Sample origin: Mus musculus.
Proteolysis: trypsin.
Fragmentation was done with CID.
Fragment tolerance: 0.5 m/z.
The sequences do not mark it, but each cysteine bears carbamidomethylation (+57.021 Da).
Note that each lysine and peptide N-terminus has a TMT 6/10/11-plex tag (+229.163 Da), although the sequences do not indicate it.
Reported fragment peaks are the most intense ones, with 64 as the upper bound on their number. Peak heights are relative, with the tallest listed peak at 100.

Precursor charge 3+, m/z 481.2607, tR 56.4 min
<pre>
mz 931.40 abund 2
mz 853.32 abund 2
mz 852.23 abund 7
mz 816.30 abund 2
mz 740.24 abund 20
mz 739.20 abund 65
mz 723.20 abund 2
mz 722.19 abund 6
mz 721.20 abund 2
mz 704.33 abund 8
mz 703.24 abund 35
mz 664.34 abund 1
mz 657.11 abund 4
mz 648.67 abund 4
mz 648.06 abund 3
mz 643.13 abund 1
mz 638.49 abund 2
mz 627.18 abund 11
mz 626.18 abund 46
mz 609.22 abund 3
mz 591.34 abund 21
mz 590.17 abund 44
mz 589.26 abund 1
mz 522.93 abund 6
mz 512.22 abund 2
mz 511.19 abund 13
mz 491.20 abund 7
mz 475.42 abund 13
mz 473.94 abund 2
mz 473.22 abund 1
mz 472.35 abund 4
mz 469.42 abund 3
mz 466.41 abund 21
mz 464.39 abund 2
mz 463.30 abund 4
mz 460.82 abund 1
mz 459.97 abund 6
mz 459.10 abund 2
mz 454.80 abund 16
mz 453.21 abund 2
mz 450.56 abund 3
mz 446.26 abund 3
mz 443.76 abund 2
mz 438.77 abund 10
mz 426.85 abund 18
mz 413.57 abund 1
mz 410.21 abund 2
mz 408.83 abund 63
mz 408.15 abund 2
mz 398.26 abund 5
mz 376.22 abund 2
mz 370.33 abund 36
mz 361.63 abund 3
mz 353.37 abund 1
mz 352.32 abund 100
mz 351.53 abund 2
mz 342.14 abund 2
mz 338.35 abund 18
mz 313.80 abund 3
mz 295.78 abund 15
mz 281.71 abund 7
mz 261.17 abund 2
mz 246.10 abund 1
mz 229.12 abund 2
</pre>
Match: TCVILDLHNQ (99%)
PTMs: only the fixed ones | Formula: C59[13C]4H105N16[15N]O19S | Precursor error: +0.3 ppm | Bonds covered: 5 of 9 | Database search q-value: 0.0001 | Source protein: Isoform 3 of Aspartyl/asparaginyl beta-hydroxylase (Asph, Q8BSY0-3) | Position in protein: 203-212 | Taxon: Mus musculus | Neutral mass: 1440.760 Da | Residues the ladder does not order: T1-C2, L7-Q10
Peak labels:
  352.32 b4^2
  739.20 y6
  408.83 b5^2
  626.18 y5
  590.17 b3
  370.33 y6^2
  703.24 b4
  466.41 b6^2
  740.24 y6 13C
  426.85 y7^2
  295.78 b3^2
  511.19 y4
  475.42 precursor-18^3
  627.18 y5 13C
  704.33 b4 13C
  852.23 y7
  491.20 b2
  722.19 y6-17
  512.22 y4 13C
  723.20 y6-17 13C
  853.32 y7 13C
  931.40 b6